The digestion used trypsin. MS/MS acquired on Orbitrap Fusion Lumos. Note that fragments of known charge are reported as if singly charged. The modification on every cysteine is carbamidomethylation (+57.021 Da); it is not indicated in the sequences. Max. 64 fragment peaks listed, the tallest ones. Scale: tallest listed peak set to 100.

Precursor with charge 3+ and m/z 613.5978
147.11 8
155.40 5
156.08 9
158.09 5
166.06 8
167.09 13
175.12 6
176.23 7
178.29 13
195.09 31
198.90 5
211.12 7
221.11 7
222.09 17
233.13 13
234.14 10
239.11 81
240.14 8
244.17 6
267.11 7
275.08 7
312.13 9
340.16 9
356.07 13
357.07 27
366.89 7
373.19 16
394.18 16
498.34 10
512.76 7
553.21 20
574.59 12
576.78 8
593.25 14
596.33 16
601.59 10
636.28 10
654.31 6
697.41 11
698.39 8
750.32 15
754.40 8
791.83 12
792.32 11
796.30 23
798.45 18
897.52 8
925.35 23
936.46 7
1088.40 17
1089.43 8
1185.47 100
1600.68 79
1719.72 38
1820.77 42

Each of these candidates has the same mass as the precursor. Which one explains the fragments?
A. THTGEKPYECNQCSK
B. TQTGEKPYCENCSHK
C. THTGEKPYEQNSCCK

A, THTGEKPYECNQCSK. For the b and y ions, the match counts are 14 for A, 1 for B and 11 for C.

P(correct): 99%
Marked peaks: 147.11 -> y1; 211.12 -> a2; 221.11 -> b2-H2O; 234.14 -> y2; 239.11 -> b2; 340.16 -> b3; 394.18 -> y3; 593.25 -> y9++; 636.28 -> y5; 654.31 -> b6; 750.32 -> y12++; 791.83 -> y13-H2O++; 792.32 -> y13-NH3++; 796.30 -> y6; 925.35 -> y7; 1088.40 -> y8; 1185.47 -> y9; 1600.68 -> y13; 1719.72 -> y14-H2O